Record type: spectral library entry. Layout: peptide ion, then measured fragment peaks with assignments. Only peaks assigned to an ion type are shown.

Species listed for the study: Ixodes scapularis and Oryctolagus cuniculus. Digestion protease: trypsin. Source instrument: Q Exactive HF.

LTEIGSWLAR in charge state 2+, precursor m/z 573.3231
84.045 ... 6 <E-H2O immonium>
86.097 ... 100 <L/I immonium>
102.056 ... 14 <E immonium>
143.119 ... 3 <int. IG-CO>
157.135 ... 6 <int. LA-CO>
158.094 ... 2 <y1-NH3+>
159.093 ... 5 <W immonium>
171.113 ... 2 <int. IG>
175.120 ... 16 <y1+>
185.130 ... 2 <int. LA>
187.145 ... 42 <a2+>
197.130 ... 67 <b2-H2O+>
203.104 ... 8 <int. TE-CO>
213.088 ... 6 <int. TE-H2O>
215.140 ... 38 <b2+>
225.125 ... 3 <int. EI-H2O>
231.099 ... 13 <int. TE>
243.135 ... 3 <int. EI>
246.158 ... 14 <y2+>
326.173 ... 40 <b3-H2O+>
344.184 ... 15 <b3+>
359.242 ... 13 <y3+>
545.322 ... 11 <y4+>
632.355 ... 11 <y5+>
689.378 ... 41 <y6+>
802.463 ... 18 <y7+>
931.511 ... 11 <y8+>
1032.551 ... 2 <y9+>
Est. probability: 0.99

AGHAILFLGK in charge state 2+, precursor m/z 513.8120
84.082 ... 41 <K-NH3 immonium>
86.097 ... 52 <L/I immonium>
101.072 ... 3 <a2+>
110.072 ... 100 <H immonium>
120.082 ... 27 <F immonium>
129.067 ... 4 <b2+>
129.103 ... 54 <y1-H2O+>
130.087 ... 25 <y1-NH3+>
147.114 ... 26 <y1+>
157.135 ... 5 <int. AI-CO>
181.111 ... 6 <int. HA-CO>
185.130 ... 3 <int. AI>
186.125 ... 20 <y2-H2O+>
187.109 ... 9 <y2-NH3+>
195.089 ... 9 <int. GH>
199.181 ... 3 <int. IL-CO>
204.136 ... 61 <y2+>
209.105 ... 19 <int. HA>
227.177 ... 4 <int. IL>
238.132 ... 5 <a3+>
248.116 ... 23 <b3-H2O+>
261.162 ... 4 <int. LF>
266.126 ... 56 <b3+>
298.215 ... 9 <int. AIL>
309.168 ... 8 <a4+>
317.220 ... 22 <y3+>
322.191 ... 4 <int. HAI>
337.164 ... 27 <b4+>
374.247 ... 6 <int. ILF>
445.285 ... 6 <int. AILF>
449.782 ... 37 <y8++>
464.290 ... 12 <y4+>
478.295 ... 8 <y9++>
504.808 ... 5 <prec-H2O++>
563.334 ... 11 <b6+>
577.376 ... 10 <y5+>
690.459 ... 19 <y6+>
710.405 ... 11 <b7+>
761.498 ... 27 <y7+>
Est. probability: 0.99

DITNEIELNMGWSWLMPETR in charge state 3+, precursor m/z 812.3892
175.120 ... 13 <y1+>
201.124 ... 26 <a2+>
216.100 ... 3 <int. TN>
225.125 ... 3 <int. EI-H2O>
226.085 ... 3 <int. NE-H2O>
228.136 ... 3 <int. LN>
229.119 ... 12 <b2+>
243.135 ... 3 <int. EI>
244.093 ... 5 <int. NE>
246.091 ... 4 <int. NM>
246.126 ... 3 <int. WS-CO>
256.111 ... 2 <int. WS-H2O>
274.120 ... 6 <int. WS>
276.168 ... 38 <y2+>
339.169 ... 5 <int. NEI-H2O>
345.142 ... 6 <int. TNE>
357.180 ... 6 <int. NEI>
387.205 ... 4 <y3-H2O+>
458.226 ... 4 <y7-NH3++>
484.251 ... 4 <y4-H2O+>
485.240 ... 13 <y4-NH3+>
502.267 ... 100 <y4+>
573.253 ... 21 <b5+>
633.306 ... 74 <y5+>
746.392 ... 71 <y6+>
815.382 ... 4 <b7+>
932.471 ... 29 <y7+>
1019.505 ... 29 <y8+>
1262.617 ... 4 <y10+>
1507.692 ... 5 <y12+>
Est. probability: 0.99